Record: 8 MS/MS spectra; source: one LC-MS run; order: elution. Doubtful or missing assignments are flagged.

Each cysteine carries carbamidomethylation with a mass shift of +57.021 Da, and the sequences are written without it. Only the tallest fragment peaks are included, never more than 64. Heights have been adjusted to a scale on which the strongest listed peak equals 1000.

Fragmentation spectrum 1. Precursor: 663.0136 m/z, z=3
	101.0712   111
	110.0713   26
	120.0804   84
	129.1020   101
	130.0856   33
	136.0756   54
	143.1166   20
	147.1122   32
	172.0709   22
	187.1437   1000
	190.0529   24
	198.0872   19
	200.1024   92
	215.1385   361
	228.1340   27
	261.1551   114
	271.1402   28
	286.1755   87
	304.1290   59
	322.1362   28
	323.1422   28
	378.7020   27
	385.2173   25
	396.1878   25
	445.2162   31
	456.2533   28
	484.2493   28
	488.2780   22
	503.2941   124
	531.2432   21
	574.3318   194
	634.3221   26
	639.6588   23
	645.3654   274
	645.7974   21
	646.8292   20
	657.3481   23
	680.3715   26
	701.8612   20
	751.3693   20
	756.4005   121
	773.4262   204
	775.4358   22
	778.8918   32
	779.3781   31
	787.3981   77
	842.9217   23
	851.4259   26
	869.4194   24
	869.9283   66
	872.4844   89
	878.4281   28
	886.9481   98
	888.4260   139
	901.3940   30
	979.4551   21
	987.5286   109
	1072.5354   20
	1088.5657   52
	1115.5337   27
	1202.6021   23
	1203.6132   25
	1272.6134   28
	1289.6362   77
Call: TIAQGNLSNTDVQAAKN(+0.98)KL, low; or TIAQGNLSNTDVQ(+0.98)AAKNKL, very low
These differ only in where the modification sits.
Peak labels (top candidate): 773.4262 -> y7, 987.5286 -> y9, 1088.5657 -> y10, 1202.6021 -> y11, 1289.6362 -> y12, 701.8612 -> y13++, 787.3981 -> y15++, 851.4259 -> y16++, 886.9481 -> y17++, 215.1385 -> b2, 286.1755 -> b3, 1115.5337 -> b11, 756.4005 -> y7-NH3, 1272.6134 -> y12-NH3, 778.8918 -> y15-NH3++, 842.9217 -> y16-NH3++, 878.4281 -> y17-NH3++, 680.3715 -> b7-H2O, 187.1437 -> a2, 657.3481 -> precursor-NH3+++, 172.0709 -> internal-GN, 1203.6132 -> y11 13C

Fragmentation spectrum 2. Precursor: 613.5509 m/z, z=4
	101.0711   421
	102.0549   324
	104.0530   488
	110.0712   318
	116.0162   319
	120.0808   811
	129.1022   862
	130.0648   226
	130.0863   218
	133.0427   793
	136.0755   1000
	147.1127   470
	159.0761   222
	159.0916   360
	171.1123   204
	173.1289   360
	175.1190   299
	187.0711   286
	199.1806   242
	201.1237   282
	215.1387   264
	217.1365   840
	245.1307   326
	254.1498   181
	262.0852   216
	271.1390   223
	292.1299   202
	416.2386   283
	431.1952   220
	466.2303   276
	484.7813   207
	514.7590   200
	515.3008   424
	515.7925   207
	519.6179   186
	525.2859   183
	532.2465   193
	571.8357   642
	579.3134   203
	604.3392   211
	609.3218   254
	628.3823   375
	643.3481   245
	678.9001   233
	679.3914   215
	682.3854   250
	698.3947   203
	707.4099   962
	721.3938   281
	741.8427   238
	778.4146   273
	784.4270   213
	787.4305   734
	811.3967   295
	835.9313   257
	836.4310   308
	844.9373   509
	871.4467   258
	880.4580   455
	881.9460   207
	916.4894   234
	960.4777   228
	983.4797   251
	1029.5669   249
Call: MLGETCADCGTILLQDKQ(+0.98)RKI, low; or MLGETCADCGTILLQ(+0.98)DKQRKI, low
These differ only in where the modification sits.
Peak labels (top candidate): 515.3008 -> y8++, 571.8357 -> y9++, 628.3823 -> y10++, 678.9001 -> y11++, 707.4099 -> y12++, 787.4305 -> y13++, 525.2859 -> y13+++, 844.9373 -> y14++, 880.4580 -> y15++, 960.4777 -> y16++, 245.1307 -> b2, 431.1952 -> b4, 532.2465 -> b5, 778.4146 -> y13-H2O++, 835.9313 -> y14-H2O++, 836.4310 -> y14-NH3++, 871.4467 -> y15-H2O++, 217.1365 -> a2, 101.0711 -> immonium Q, 102.0549 -> immonium E, 104.0530 -> immonium M, 133.0427 -> immonium C(cam)

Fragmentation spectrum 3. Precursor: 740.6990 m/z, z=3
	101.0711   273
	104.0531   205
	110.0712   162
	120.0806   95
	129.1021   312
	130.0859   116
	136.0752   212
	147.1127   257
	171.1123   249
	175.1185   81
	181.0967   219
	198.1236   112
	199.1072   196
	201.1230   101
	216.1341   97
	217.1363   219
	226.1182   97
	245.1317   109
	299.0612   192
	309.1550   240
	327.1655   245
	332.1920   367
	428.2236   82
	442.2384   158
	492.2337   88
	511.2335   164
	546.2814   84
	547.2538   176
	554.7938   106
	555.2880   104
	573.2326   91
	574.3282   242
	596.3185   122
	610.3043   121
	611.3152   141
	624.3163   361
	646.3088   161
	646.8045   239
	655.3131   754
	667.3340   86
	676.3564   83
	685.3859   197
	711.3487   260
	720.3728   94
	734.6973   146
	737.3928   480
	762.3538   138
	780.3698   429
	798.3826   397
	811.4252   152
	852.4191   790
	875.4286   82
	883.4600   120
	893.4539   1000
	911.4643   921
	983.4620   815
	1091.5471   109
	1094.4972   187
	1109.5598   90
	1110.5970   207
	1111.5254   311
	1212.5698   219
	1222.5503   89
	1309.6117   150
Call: MLEHLSSLPTQ(+0.98)MDYKGQKL, low; or MLEHLSSLPTQMDYKGQ(+0.98)KL, very low; or MLEHLSSLPTQMDYKGQKL selected as M+1, very low
Peak labels (top candidate): 245.1317 -> b2, 511.2335 -> b4, 624.3163 -> b5, 711.3487 -> b6, 798.3826 -> b7, 911.4643 -> b8, 1109.5598 -> b10, 555.2880 -> b10++, 646.8045 -> y11-NH3++, 780.3698 -> b7-H2O, 893.4539 -> b8-H2O, 1091.5471 -> b10-H2O, 546.2814 -> b10-H2O++, 217.1363 -> a2, 596.3185 -> a5, 734.6973 -> precursor-H2O+++, 171.1123 -> internal-PT-CO, 181.0967 -> internal-PT-H2O, 199.1072 -> internal-PT, 201.1230 -> internal-LS, 101.0711 -> immonium Q, 104.0531 -> immonium M, 110.0712 -> immonium H, 136.0752 -> immonium Y

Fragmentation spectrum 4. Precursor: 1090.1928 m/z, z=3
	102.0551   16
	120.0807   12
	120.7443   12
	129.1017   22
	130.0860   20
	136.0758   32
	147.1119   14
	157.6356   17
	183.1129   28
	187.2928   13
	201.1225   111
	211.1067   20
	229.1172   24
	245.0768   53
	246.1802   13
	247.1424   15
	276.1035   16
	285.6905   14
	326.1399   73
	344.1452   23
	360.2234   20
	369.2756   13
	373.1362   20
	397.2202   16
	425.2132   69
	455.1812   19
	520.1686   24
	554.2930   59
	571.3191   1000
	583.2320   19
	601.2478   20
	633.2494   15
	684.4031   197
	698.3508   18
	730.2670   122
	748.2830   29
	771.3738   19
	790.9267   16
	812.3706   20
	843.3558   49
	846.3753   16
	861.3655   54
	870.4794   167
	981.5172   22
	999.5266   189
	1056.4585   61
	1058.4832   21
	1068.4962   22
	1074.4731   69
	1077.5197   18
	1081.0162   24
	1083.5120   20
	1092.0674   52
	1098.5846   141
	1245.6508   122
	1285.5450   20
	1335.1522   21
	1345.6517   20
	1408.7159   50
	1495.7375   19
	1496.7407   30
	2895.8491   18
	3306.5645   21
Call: KEVDEQM(+15.99)LNVQNKNSSYFVEWIPNNVK, fairly high
Peak labels: 147.1119 -> y1, 246.1802 -> y2, 360.2234 -> y3, 571.3191 -> y5, 684.4031 -> y6, 870.4794 -> y7, 999.5266 -> y8, 1098.5846 -> y9, 1245.6508 -> y10, 1408.7159 -> y11, 1495.7375 -> y12, 129.1017 -> y1-H2O, 130.0860 -> y1-NH3, 554.2930 -> y5-NH3, 981.5172 -> y8-H2O, 812.3706 -> b7-CH4SO, 201.1225 -> internal-EV-CO, 211.1067 -> internal-EV-H2O, 229.1172 -> internal-EV, 245.0768 -> internal-DE, 247.1424 -> internal-FV, 344.1452 -> internal-EVD, 373.1362 -> internal-DEQ, 397.2202 -> internal-WIP, 425.2132 -> internal-PNNV, 520.1686 -> internal-DEQM(+15.99), 102.0551 -> immonium E, 120.0807 -> immonium F, 136.0758 -> immonium Y, 1496.7407 -> y12 13C

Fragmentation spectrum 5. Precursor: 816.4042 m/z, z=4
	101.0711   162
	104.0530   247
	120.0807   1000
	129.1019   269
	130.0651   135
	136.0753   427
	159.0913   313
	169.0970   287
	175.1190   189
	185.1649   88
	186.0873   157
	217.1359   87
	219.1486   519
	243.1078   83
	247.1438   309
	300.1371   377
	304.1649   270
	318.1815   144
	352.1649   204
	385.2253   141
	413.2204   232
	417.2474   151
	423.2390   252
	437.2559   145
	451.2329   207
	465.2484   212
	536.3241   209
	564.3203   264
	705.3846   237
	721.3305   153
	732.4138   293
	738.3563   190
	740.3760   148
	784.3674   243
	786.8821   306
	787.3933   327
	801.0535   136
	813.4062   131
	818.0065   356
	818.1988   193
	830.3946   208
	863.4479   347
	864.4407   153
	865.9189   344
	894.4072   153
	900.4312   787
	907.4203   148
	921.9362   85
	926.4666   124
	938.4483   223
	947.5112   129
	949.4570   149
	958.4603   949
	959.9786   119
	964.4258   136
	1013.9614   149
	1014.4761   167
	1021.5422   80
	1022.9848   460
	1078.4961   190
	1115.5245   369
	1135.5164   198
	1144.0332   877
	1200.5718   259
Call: VFGFLPAMIGGQEGQASPHFEDLESKTQ(+0.98)KL, fairly high
Peak labels: 738.3563 -> y12++, 786.8821 -> y13++, 830.3946 -> y14++, 865.9189 -> y15++, 958.4603 -> y17++, 1022.9848 -> y18++, 1115.5245 -> y20++, 1144.0332 -> y21++, 1200.5718 -> y22++, 900.4312 -> y25+++, 247.1438 -> b2, 304.1649 -> b3, 451.2329 -> b4, 564.3203 -> b5, 732.4138 -> b7, 863.4479 -> b8, 949.4570 -> y17-H2O++, 1014.4761 -> y18-NH3++, 1078.4961 -> y19-NH3++, 1135.5164 -> y21-NH3++, 219.1486 -> a2, 423.2390 -> a4, 169.0970 -> internal-PA, 186.0873 -> internal-GQ, 243.1078 -> internal-GGQ, 300.1371 -> internal-PAM, 318.1815 -> internal-GFL, 352.1649 -> internal-FGF, 413.2204 -> internal-LPAM, 465.2484 -> internal-FGFL, 101.0711 -> immonium Q, 104.0530 -> immonium M, 120.0807 -> immonium F

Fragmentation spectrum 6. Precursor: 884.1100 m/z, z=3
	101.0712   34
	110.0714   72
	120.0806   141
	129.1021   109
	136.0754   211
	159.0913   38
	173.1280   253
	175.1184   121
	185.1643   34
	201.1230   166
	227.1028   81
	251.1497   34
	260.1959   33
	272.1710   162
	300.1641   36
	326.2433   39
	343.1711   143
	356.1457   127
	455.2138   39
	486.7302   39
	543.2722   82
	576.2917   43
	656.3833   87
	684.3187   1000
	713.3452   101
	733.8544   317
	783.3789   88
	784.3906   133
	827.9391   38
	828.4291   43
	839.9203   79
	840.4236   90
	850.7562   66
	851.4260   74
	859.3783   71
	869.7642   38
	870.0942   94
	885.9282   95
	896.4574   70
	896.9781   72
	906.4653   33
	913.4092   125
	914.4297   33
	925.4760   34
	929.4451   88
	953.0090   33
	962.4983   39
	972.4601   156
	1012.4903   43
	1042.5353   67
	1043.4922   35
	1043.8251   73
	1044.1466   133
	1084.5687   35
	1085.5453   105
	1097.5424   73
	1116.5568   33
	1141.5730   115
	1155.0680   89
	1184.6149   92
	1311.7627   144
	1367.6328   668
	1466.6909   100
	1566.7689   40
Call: RGKN(+0.98)CELLLVVPEEVEAHQSWR, medium; or RGKNCELLLVVPEEVEAHQSWR selected as M+1, very low
A deamidated peptide is hard to tell from a heavier isotope of the unmodified one.
Peak labels (top candidate): 175.1184 -> y1, 576.2917 -> y4, 713.3452 -> y5, 784.3906 -> y6, 1012.4903 -> y8, 1367.6328 -> y11, 684.3187 -> y11++, 1466.6909 -> y12, 733.8544 -> y12++, 783.3789 -> y13++, 839.9203 -> y14++, 896.4574 -> y15++, 953.0090 -> y16++, 1097.5424 -> y18++, 1155.0680 -> y19++, 925.4760 -> b16-NH3++, 227.1028 -> internal-PE, 326.2433 -> internal-LLV, 356.1457 -> internal-PEE, 455.2138 -> internal-VPEE, 101.0712 -> immonium Q, 110.0714 -> immonium H, 159.0913 -> immonium W, 840.4236 -> y14++ 13C

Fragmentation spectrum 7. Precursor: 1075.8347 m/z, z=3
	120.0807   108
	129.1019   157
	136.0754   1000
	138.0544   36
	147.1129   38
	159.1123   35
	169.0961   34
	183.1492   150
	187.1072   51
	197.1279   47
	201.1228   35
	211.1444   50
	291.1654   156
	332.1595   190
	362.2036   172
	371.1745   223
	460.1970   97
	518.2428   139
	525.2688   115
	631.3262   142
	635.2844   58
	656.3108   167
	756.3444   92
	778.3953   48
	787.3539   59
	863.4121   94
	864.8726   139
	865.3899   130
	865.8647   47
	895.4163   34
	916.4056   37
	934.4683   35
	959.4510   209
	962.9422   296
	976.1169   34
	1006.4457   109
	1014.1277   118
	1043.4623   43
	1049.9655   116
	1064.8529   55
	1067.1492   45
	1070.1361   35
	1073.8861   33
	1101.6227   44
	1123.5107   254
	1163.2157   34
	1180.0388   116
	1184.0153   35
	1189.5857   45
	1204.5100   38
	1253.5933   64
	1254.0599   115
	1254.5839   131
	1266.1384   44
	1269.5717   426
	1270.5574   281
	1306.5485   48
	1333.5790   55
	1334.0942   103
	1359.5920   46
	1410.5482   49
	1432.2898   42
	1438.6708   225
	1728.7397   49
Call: VSYPLCFIFSSPVGCKPEQQMMYAGSKN, fairly high
Peak labels: 756.3444 -> y13++, 1728.7397 -> y15, 864.8726 -> y15++, 962.9422 -> y17++, 1006.4457 -> y18++, 1049.9655 -> y19++, 1123.5107 -> y20++, 1180.0388 -> y21++, 1253.5933 -> y22++, 1333.5790 -> y23++, 1438.6708 -> y25++, 187.1072 -> b2, 169.0961 -> b2-H2O, 332.1595 -> b3-H2O, 159.1123 -> a2, 1070.1361 -> precursor-NH3+++, 183.1492 -> internal-PL-CO, 197.1279 -> internal-PV, 211.1444 -> internal-PL, 371.1745 -> internal-PLC, 518.2428 -> internal-PLCF, 631.3262 -> internal-PLCFI, 778.3953 -> internal-PLCFIF, 120.0807 -> immonium F, 136.0754 -> immonium Y

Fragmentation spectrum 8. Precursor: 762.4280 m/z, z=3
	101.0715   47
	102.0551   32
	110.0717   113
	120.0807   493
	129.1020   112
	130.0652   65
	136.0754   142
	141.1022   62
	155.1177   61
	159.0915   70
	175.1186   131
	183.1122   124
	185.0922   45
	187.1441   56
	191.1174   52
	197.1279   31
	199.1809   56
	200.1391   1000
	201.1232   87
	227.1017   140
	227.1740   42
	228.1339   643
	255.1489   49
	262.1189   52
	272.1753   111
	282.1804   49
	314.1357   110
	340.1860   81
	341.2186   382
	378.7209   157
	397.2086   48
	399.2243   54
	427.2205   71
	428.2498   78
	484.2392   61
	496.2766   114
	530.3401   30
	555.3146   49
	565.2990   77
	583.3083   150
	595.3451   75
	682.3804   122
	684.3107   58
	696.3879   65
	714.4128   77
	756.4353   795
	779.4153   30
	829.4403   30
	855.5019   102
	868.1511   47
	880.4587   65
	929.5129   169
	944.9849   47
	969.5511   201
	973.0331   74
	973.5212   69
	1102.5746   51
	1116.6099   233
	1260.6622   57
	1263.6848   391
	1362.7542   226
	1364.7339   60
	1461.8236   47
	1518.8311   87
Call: NLISPELGVVFFN(+0.98)VPEKLRL, fairly high
Peak labels: 969.5511 -> y8, 1116.6099 -> y9, 1263.6848 -> y10, 1362.7542 -> y11, 1461.8236 -> y12, 1518.8311 -> y13, 929.5129 -> y16++, 973.0331 -> y17++, 228.1339 -> b2, 341.2186 -> b3, 428.2498 -> b4, 200.1391 -> a2, 756.4353 -> precursor-H2O+++, 197.1279 -> internal-VP, 227.1017 -> internal-PE, 227.1740 -> internal-LI, 102.0551 -> immonium E, 120.0807 -> immonium F

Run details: The sample derives from Homo sapiens. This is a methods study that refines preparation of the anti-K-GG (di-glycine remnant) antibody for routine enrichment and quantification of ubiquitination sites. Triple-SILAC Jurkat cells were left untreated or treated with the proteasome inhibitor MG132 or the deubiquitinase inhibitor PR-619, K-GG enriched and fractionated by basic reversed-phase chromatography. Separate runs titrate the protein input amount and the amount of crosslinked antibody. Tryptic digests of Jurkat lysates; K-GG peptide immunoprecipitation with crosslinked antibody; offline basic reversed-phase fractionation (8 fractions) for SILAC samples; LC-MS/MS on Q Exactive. Sample conditions: extract: K-GG peptide immunoprecipitation; dose: 15 mg protein input. Precursor fragmentation: HCD.